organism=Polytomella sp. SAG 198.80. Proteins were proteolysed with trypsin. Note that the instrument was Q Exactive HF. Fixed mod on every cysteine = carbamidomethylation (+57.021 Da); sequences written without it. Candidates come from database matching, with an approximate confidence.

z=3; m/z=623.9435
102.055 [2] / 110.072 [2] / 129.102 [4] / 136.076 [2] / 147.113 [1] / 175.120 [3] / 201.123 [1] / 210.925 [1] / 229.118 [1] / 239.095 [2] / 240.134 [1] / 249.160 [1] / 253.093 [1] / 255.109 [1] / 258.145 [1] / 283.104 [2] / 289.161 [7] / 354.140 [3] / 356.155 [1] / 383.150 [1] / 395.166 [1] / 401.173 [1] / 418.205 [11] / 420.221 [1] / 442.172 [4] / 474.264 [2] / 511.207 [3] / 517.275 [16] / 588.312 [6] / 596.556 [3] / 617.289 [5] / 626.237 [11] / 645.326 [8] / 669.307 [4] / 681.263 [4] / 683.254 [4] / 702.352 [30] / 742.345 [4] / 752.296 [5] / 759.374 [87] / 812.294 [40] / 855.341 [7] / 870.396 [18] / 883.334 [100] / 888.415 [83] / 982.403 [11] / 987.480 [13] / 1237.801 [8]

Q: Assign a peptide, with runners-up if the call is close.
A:
- MGGHGADGEAVEGGGAVEGGR 99%

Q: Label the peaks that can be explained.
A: 102.06 E immonium, 110.07 H immonium, 175.12 y1+, 201.12 VE-CO internal, 229.12 VE internal, 289.16 y3+, 383.15 b4+, 401.17 y4-NH3+, 418.21 y4+, 442.17 b10++, 511.21 b6+, 517.28 y5+, 588.31 y6+, 626.24 b7+, 645.33 y7+, 683.25 b8+, 702.35 y8+, 742.35 y9-NH3+, 759.37 y9+, 812.29 b9+, 855.34 a10+, 870.40 y10-H2O+, 883.33 b10+, 888.42 y10+, 982.40 b11+, 987.48 y11+

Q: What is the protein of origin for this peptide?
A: S-acyltransferase (PPAR00522_LOCUS14359, A0A7S0YNH6, Polytomella parva), residues 366 to 386.

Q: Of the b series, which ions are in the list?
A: b4, b6, b7, b8, b9, b10 and b11.